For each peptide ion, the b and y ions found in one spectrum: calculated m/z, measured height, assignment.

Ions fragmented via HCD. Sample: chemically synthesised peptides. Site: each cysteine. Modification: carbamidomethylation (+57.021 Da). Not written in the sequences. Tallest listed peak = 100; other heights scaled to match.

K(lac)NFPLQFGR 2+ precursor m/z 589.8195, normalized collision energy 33
175.119 <15>(y1) 232.140 <9>(y2) 315.166 <45>(b2) 359.206 <7>(y6(2+)) 379.209 <13>(y3)
432.740 <3>(y7(2+)) 462.235 <22>(b3) 507.267 <11>(y4) 620.352 <11>(y5) 717.404 <100>(y6)
864.473 <49>(y7) 978.516 <24>(y8)

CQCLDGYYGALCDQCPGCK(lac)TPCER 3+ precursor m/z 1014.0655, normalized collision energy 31
175.119 <100>(y1) 232.600 <27>(y3(2+)) 289.096 <1>(b2) 304.162 <64>(y2) 331.650 <1>(y5(2+))
431.708 <2>(y6(2+)) 662.293 <7>(y5) 668.776 <4>(y10(2+)) 862.409 <1>(y6) 897.323 <2>(b7)
1022.439 <7>(y7) 1072.437 <2>(y17(2+)) 1176.514 <1>(y9) 1301.529 <3>(b11) 1464.603 <5>(y11)

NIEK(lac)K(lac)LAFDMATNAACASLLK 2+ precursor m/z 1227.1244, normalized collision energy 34
147.113 <16>(y1) 228.134 <90>(b2) 260.197 <19>(y2) 357.177 <72>(b3) 373.281 <15>(y3)
460.313 <42>(y4) 531.350 <37>(y5) 557.293 <100>(b4) 757.409 <69>(b5) 870.493 <29>(b6)
941.530 <22>(b7) 1088.599 <8>(b8)

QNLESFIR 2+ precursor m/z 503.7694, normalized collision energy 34
175.119 <92>(y1) 243.109 <12>(b2) 288.203 <25>(y2) 326.177 <11>(y5(2+)) 435.271 <17>(y3)
522.303 <100>(y4) 651.346 <67>(y5) 764.430 <44>(y6) 878.473 <15>(y7)

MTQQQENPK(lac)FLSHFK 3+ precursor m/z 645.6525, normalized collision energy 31
147.113 <44>(y1) 233.095 <32>(b2) 259.640 <1>(y4(2+)) 294.181 <38>(y2) 361.154 <8>(b3)
389.716 <6>(y6(2+)) 431.240 <24>(y3) 489.213 <12>(b4) 489.774 <5>(y7(2+)) 518.272 <43>(y4)
538.300 <85>(y8(2+)) 595.322 <17>(y9(2+)) 617.271 <13>(b5) 631.356 <44>(y5) 659.843 <4>(y10(2+))
709.343 <2>(b11(2+)) 723.872 <5>(y11(2+)) 746.314 <7>(b6) 752.859 <1>(b12(2+)) 778.425 <100>(y6)
787.902 <2>(y12(2+)) 821.388 <2>(b13(2+)) 851.931 <1>(y13(2+)) 860.357 <8>(b7) 902.455 <11>(y14(2+))
957.409 <2>(b8) 978.541 <8>(y7) 1075.594 <52>(y8) 1157.526 <1>(b9) 1189.636 <15>(y9)
1318.679 <5>(y10) 1446.738 <6>(y11) 1574.796 <2>(y12)

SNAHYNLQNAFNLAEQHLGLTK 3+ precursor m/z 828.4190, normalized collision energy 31
147.113 <37>(y1) 202.082 <29>(b2) 248.160 <34>(y2) 273.119 <9>(b3) 334.708 <1>(y6(2+))
361.245 <5>(y3) 398.737 <1>(y7(2+)) 400.688 <6>(b7(2+)) 410.178 <45>(b4) 418.266 <50>(y4)
463.259 <7>(y8(2+)) 464.717 <18>(b8(2+)) 498.777 <20>(y9(2+)) 521.739 <66>(b9(2+)) 531.350 <39>(y5)
555.319 <14>(y10(2+)) 557.257 <100>(b10(2+)) 573.242 <30>(b5) 612.341 <2>(y11(2+)) 630.791 <6>(b11(2+))
668.409 <42>(y6) 685.875 <6>(y12(2+)) 687.284 <38>(b6) 687.813 <10>(b12(2+)) 721.394 <8>(y13(2+))
744.355 <19>(b13(2+)) 796.468 <27>(y7) 800.369 <44>(b7) 844.395 <1>(b15(2+)) 925.510 <48>(y8)
928.427 <36>(b8) 956.008 <1>(y17(2+)) 976.954 <4>(b17(2+)) 996.547 <93>(y9) 1033.496 <2>(b18(2+))
1037.539 <5>(y18(2+)) 1042.470 <18>(b9) 1062.006 <5>(b19(2+)) 1106.069 <3>(y19(2+)) 1109.631 <36>(y10)
1113.507 <43>(b10) 1118.548 <1>(b20(2+)) 1141.587 <13>(y20(2+)) 1223.674 <47>(y11) 1260.576 <11>(b11)
1370.743 <18>(y12) 1374.619 <15>(b12) 1441.780 <7>(y13) 1487.703 <2>(b13) 1555.823 <3>(y14)
1558.740 <1>(b14) 1683.881 <1>(y15) 1687.782 <1>(b15) 1815.841 <1>(b16)

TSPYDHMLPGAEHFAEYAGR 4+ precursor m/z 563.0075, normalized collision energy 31
175.119 <10>(y1) 189.087 <62>(b2) 232.140 <4>(y2) 286.140 <6>(b3) 298.145 <2>(y5(2+))
303.178 <8>(y3) 351.148 <1>(b6(2+)) 407.198 <3>(y7(2+)) 416.668 <1>(b7(2+)) 435.539 <22>(y12(3+))
449.203 <2>(b4) 466.241 <17>(y4) 473.233 <1>(y13(3+)) 475.728 <24>(y8(2+)) 540.249 <1>(y9(2+))
550.247 <1>(b10(2+)) 562.600 <4>(y15(3+)) 575.767 <7>(y10(2+)) 595.283 <19>(y5) 600.942 <7>(y16(3+))
604.278 <16>(y11(2+)) 649.617 <1>(b17(3+)) 650.287 <1>(b12(2+)) 652.805 <100>(y12(2+)) 655.297 <14>(y17(3+))
666.321 <48>(y6) 673.297 <1>(b18(3+)) 687.648 <58>(y18(3+)) 701.289 <4>(b6) 709.347 <19>(y13(2+))
716.658 <4>(y19(3+)) 774.867 <3>(y14(2+)) 813.389 <47>(y7) 832.329 <1>(b7) 843.396 <5>(y15(2+))
900.910 <5>(y16(2+)) 945.413 <1>(b8) 950.448 <14>(y8) 982.441 <6>(y17(2+)) 1079.490 <4>(y9)
1150.528 <2>(y10) 1170.525 <1>(b11) 1207.549 <2>(y11) 1304.602 <8>(y12) 1417.686 <1>(y13)

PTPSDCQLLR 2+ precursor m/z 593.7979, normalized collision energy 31
175.119 <27>(y1) 199.108 <42>(b2) 288.203 <4>(y2) 401.287 <3>(y3) 494.748 <73>(y8(2+))
529.346 <3>(y4) 545.271 <13>(y9(2+)) 689.376 <15>(y5) 804.403 <16>(y6) 891.435 <22>(y7)
899.393 <1>(b8) 988.488 <100>(y8) 1089.536 <5>(y9)

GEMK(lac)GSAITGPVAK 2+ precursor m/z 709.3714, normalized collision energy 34
147.113 <12>(y1) 187.071 <20>(b2) 218.150 <17>(y2) 318.112 <6>(b3) 414.271 <18>(y4)
471.293 <29>(y5) 518.228 <3>(b4) 550.819 <2>(y11(2+)) 572.340 <36>(y6) 685.424 <19>(y7)
756.461 <16>(y8) 843.493 <20>(y9) 900.515 <100>(y10) 947.450 <2>(b9) 1100.631 <20>(y11)
1231.672 <5>(y12)

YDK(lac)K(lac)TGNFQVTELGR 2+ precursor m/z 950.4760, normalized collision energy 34
175.119 <81>(y1) 232.140 <48>(y2) 279.098 <12>(b2) 345.224 <44>(y3) 474.267 <24>(y4)
475.259 <11>(y8(2+)) 479.214 <85>(b3) 575.315 <73>(y5) 674.383 <41>(y6) 679.330 <8>(b4)
802.442 <25>(y7) 949.510 <32>(y8) 1063.553 <15>(y9) 1120.575 <100>(y10) 1221.622 <100>(y11)
1421.738 <27>(y12)

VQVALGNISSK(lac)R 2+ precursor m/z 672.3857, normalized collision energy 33
175.119 <26>(y1) 228.134 <100>(b2) 327.203 <35>(b3) 375.235 <3>(y2) 398.240 <13>(b4)
462.267 <7>(y3) 549.299 <24>(y4) 662.383 <10>(y5) 776.426 <14>(y6) 833.448 <99>(y7)
946.532 <46>(y8) 1017.569 <86>(y9) 1116.637 <78>(y10) 1244.696 <2>(y11)